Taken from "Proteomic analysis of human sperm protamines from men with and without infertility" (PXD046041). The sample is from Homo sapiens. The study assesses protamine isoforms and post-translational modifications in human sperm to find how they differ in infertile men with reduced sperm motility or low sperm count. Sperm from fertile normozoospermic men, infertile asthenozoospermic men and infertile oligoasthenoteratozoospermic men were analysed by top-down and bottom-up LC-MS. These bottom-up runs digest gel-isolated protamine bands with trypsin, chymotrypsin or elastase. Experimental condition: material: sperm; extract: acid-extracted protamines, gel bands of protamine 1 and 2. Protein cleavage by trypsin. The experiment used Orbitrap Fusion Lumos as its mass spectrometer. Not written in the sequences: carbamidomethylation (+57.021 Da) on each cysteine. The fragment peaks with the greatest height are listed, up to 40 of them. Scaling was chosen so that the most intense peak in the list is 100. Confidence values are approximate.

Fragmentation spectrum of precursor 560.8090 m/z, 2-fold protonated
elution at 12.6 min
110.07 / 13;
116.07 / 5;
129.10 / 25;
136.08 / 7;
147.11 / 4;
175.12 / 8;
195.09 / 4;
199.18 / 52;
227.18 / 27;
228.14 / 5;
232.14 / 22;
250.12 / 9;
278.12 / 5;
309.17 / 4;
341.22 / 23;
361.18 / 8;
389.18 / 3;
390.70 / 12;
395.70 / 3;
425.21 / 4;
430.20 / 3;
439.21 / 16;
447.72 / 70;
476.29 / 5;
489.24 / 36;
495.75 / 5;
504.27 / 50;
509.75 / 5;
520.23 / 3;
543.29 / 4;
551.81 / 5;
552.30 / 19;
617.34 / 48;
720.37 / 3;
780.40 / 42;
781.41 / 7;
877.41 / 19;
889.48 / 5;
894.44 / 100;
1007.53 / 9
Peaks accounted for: y1 +R at 175.12, y2 +G at 232.14, y3 +E at 361.18, y4 +Q at 489.24, y5 +K at 617.34, y5(2+) at 309.17, y6 +Y at 780.40, y6(2+) at 390.70, y7 +N at 894.44, y7(2+) at 447.72, y8 +L at 1007.53, y8(2+) at 504.27, b2 +LL at 227.18, b3 +N at 341.22, b7 at 889.48, y7-17 at 877.41, y7-17(2+) at 439.21, y8-17(2+) at 495.75, a2 at 199.18, p-17(2+) at 552.30, internal LN at 228.14, internal NY-28 at 250.12, internal NY at 278.12, immonium Y at 136.08
Peptide call: LLNYKQEGR
Probability correct: 0.99
PTMs: none | Molecular formula: C49H81N15O15 | Precursor mass error: -0.2 ppm | Matched intensity: 86% | Backbone bonds with an ion: 8 of 8 | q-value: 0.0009 | Protein's organism: Homo sapiens | Observed mass: 1119.603 Da | Peptide ends: one end was not made by the enzyme